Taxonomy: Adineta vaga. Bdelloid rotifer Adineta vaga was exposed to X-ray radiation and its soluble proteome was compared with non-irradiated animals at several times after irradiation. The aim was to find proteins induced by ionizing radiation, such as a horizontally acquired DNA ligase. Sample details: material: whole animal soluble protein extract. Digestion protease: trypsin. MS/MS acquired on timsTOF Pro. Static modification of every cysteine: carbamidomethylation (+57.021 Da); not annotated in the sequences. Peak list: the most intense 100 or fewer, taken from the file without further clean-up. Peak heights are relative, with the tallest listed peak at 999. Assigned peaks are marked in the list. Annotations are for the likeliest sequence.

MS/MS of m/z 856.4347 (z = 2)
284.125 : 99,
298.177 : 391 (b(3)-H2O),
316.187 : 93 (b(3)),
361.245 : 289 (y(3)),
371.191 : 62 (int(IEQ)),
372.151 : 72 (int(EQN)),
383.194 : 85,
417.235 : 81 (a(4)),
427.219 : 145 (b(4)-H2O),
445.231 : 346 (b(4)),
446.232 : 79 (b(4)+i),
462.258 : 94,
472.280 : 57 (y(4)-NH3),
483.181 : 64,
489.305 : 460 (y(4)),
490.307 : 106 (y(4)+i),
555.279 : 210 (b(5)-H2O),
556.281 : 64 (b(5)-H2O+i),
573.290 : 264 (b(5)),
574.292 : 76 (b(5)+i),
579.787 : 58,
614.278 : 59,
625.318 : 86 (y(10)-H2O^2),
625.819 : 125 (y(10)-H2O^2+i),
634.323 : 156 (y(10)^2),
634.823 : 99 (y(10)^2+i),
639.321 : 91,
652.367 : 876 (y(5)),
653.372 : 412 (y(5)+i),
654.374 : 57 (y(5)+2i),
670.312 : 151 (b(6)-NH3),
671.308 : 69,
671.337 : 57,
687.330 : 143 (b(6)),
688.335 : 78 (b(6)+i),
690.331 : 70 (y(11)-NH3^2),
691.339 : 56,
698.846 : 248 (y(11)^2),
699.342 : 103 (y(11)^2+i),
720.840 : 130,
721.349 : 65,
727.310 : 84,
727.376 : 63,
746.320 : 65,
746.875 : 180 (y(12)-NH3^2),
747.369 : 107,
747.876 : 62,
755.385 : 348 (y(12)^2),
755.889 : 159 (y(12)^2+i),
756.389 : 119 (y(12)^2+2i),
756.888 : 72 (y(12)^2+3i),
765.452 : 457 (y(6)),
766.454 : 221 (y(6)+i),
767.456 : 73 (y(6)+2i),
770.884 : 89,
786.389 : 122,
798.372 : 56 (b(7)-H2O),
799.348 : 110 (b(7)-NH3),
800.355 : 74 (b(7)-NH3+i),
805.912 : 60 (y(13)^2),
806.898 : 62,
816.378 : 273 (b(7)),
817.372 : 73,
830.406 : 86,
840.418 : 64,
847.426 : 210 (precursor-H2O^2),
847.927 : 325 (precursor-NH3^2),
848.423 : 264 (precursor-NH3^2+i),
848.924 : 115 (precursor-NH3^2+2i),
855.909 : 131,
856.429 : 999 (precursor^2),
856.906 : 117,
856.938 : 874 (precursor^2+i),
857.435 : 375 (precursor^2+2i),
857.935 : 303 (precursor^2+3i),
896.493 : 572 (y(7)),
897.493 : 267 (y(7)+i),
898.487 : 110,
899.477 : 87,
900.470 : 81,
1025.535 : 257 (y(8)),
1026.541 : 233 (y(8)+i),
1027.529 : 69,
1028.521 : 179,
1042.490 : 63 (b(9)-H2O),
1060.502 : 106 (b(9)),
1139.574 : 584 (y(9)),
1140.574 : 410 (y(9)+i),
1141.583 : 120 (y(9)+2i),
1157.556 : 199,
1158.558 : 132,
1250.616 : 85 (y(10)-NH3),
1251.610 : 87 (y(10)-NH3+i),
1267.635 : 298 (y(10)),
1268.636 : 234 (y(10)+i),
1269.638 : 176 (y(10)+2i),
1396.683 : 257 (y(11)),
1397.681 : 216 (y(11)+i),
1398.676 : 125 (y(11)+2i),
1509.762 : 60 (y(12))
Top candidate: TTIEQNEMLYQTIK
Probability: 99%
Next best: n/a
Modifications: none
Chemical formula: C74H122N18O26S
Precursor mass error: +2.9 ppm
Explained intensity: 84%
Bonds covered: 11 of 13
Order taken from the database: T12-K14